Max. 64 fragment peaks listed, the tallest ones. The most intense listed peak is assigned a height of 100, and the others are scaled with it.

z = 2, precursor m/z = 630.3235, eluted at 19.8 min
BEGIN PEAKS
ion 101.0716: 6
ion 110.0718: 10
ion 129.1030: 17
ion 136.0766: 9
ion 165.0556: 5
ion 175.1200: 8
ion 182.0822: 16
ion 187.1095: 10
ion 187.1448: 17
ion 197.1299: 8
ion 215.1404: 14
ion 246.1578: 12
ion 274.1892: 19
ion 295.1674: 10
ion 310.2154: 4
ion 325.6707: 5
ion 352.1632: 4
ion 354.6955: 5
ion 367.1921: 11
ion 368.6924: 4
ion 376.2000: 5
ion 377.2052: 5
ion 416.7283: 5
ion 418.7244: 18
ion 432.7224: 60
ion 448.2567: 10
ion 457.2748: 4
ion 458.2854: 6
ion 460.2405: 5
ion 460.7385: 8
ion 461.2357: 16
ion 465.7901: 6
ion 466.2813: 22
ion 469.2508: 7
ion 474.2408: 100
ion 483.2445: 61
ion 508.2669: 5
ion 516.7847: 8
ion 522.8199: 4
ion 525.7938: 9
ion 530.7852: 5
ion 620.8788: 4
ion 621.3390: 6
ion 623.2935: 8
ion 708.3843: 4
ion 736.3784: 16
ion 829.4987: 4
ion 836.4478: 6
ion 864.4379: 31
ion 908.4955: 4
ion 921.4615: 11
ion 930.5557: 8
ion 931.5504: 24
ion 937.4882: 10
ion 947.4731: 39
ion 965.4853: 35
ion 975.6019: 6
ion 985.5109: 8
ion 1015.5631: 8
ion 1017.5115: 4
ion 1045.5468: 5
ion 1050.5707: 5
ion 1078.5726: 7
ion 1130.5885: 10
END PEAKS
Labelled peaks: 101.0716: imm. Q, 110.0718: imm. H, 136.0766: imm. Y, 182.0822: y1+, 187.1095: a2+, 187.1448: internal TI-CO, 197.1299: internal TI-H2O, 215.1404: internal TI, 295.1674: y2+, 352.1632: b3+, 368.6924: b6++, 432.7224: b7++, 474.2408: b8-H2O++, 483.2445: b8++, 508.2669: b4+, 530.7852: b9-H2O++, 623.2935: b5+, 708.3843: a6+, 736.3784: b6+, 836.4478: a7+, 864.4379: b7+, 908.4955: y7+, 937.4882: a8+, 947.4731: b8-H2O+, 965.4853: b8+, 1045.5468: y8+, 1050.5707: a9+, 1078.5726: b9+
Putative peptide: DVHRDLQTIY
Confidence: very high, 99%
Elemental formula: C55H86N16O18
Monoisotopic mass: 1258.6306 Da
Error: +1.5 ppm
Backbone bonds with an ion: 8 of 9
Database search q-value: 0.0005
Protein match: DsrC-like domain (DEACI_0677, A0A8S0W1W2)
Measured neutral mass: 1258.632 Da
Specificity: one end was not made by the enzyme
Stretches of unproven order: D1-V2

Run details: The biological material was derived from Acididesulfobacillus acetoxydans. Conditions of this sample: strain: DSM 29876; material: cells; medium: anoxic basal medium with glycerol and yeast extract; time: mid-exponential phase; treatment: sulfate as electron acceptor (20 mM sulfate). Proteolytic enzyme: trypsin. Instrument: Orbitrap Exploris 480; fragmentation: HCD.